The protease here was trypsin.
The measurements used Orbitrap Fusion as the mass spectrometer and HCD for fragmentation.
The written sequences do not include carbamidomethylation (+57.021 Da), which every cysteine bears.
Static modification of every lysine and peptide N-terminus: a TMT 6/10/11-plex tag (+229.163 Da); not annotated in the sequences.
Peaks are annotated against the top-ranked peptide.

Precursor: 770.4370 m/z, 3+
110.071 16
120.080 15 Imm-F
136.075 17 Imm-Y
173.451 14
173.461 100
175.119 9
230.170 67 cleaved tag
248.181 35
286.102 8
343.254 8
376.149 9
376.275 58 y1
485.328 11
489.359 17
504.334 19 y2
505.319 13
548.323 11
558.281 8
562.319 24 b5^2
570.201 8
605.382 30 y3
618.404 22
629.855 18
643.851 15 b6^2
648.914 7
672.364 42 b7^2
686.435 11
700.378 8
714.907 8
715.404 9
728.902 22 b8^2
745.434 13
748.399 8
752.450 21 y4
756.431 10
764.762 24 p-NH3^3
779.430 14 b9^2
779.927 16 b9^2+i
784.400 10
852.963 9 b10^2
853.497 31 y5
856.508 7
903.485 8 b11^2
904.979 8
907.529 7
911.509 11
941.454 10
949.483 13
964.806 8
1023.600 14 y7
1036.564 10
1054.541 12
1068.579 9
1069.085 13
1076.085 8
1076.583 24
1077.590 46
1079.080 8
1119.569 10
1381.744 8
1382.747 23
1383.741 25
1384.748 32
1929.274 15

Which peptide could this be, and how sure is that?
YKVCNYGLTFTQK (confidence 0.99)

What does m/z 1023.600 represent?
The ion at m/z 1023.600 is y7, corresponding to the last 7 residues (GLTFTQK), charge 1+.

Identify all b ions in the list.
b5, b6, b7, b8, b9, b10 and b11.